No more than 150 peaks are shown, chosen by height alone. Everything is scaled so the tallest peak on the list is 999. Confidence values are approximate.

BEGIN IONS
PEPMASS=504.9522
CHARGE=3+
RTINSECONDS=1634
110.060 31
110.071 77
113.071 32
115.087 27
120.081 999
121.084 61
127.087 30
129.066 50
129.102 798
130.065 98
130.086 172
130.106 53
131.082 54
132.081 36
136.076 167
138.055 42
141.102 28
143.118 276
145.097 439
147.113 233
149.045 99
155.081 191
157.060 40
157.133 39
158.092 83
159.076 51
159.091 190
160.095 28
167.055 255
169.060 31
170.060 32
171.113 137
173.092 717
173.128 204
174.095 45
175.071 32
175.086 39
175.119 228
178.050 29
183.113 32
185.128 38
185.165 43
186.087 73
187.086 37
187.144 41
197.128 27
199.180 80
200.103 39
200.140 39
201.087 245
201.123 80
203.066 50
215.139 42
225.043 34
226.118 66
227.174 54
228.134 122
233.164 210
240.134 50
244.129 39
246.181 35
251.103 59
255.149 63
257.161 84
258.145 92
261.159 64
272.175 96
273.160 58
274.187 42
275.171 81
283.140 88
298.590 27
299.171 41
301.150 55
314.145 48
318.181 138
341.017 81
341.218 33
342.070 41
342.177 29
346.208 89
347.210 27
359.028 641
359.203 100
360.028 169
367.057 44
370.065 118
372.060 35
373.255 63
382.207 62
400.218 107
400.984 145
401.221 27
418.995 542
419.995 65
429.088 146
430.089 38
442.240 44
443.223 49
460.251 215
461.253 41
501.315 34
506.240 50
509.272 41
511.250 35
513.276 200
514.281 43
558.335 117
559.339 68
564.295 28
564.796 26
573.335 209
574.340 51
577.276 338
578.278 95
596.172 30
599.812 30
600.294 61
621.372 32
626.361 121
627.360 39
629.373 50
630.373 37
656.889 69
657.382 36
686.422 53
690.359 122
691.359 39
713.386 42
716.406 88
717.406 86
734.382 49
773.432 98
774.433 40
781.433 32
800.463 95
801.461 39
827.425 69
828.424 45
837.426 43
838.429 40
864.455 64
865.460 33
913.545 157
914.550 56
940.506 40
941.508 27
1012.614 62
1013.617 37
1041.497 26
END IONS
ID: AEGDKVLNILNAQK - almost certain, 99%
Mods: none; Formula: C65H113N19O22; Calculated monoisotopic mass: 1511.8308 Da; Precursor error: +2.6 ppm; Share of listed intensity explained: 29%; Bond coverage: 10 of 13; Source protein: Autolytic lysozyme (lyc, C7G8M6); Residues whose order the peaks leave open: A1-E2, G3-K5
Interpreted peaks: 129.102 = y1-H2O, 130.086 = y1-NH3, 130.106 = y1-H2O isotope, 147.113 = y1, 173.092 = a2, 174.095 = a2 isotope, 201.087 = b2, 257.161 = y2-H2O, 258.145 = y2-NH3, 275.171 = y2, 299.171 = internal LNA, 301.150 = internal GDK, 314.145 = internal NAQ, 341.218 = internal LNI, 346.208 = y3, 347.210 = y3 isotope, 400.218 = internal GDKV, 401.221 = internal GDKV isotope, 442.240 = y4-H2O, 443.223 = y4-NH3, 460.251 = y4, 461.253 = y4 isotope, 573.335 = y5, 574.340 = y5 isotope, 600.294 = b6, 656.889 = y12 2+, 686.422 = y6, 713.386 = b7, 800.463 = y7, 801.461 = y7 isotope, 827.425 = b8, 828.424 = b8 isotope, 913.545 = y8, 914.550 = y8 isotope, 940.506 = b9, 941.508 = b9 isotope, 1012.614 = y9, 1013.617 = y9 isotope
Probable second peptide in the scan: GLFIAM[Oxidation]PSR (2+, m/z 504.27): 171.113 = b2, 175.119 = y1, 318.181 = b3, 359.203 = y3, 506.240 = y4, 577.276 = y5, 690.359 = y6, 837.426 = y7

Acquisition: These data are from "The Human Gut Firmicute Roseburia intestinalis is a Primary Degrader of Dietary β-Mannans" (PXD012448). The sample under study is from Roseburia intestinalis L1-82. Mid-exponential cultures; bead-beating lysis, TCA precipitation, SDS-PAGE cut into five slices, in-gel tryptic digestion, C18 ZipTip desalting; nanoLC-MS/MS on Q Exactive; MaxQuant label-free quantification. Digestion: trypsin. How were the spectra acquired? On Q Exactive, using HCD.